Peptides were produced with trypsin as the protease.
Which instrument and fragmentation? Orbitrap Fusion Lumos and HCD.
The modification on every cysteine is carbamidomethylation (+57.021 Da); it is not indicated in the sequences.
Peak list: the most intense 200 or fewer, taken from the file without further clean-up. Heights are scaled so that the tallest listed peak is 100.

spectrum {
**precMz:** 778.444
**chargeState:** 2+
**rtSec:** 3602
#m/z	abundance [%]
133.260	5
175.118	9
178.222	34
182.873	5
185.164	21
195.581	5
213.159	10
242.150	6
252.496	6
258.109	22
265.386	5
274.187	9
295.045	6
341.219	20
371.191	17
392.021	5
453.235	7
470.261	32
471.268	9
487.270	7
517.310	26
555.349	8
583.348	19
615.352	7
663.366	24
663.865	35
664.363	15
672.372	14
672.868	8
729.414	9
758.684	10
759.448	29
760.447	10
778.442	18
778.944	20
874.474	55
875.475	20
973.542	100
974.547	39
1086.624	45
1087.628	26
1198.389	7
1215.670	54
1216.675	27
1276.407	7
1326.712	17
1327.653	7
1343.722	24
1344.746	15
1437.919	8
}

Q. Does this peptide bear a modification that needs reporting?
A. Yes, the following: a diglycine remnant of ubiquitin on K8.

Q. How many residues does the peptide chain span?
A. Length: 13 residues.

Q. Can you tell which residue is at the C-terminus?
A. Arginine [R].

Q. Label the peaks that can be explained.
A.
  175.118 y1
  185.164 a2
  213.159 b2
  242.150 IQ internal
  258.109 QE internal
  274.187 y2
  341.219 b3
  371.191 IQE internal
  453.235 b4-NH3
  470.261 b4
  471.268 b4 M+1
  487.270 y8(2+)
  517.310 y5
  555.349 a5
  583.348 b5
  663.366 y11-H2O(2+)
  663.865 y11-H2O(2+) M+1
  664.363 y11-H2O(2+) M+2
  672.372 y11(2+)
  672.868 y11(2+) M+1
  759.448 y6
  760.447 y6 M+1
  778.442 p(2+)
  778.944 p(2+) M+1
  874.474 y7
  875.475 y7 M+1
  973.542 y8
  974.547 y8 M+1
  1086.624 y9
  1087.628 y9 M+1
  1215.670 y10
  1216.675 y10 M+1
  1326.712 y11-NH3
  1343.722 y11

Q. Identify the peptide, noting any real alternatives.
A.
1. VIQEIVDK(+114.04)SGVVR	firm

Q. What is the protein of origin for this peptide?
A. RNA-binding protein FXR1 (FXR1, P51114), residues 303 to 315; number of other genes with the same peptide: 1.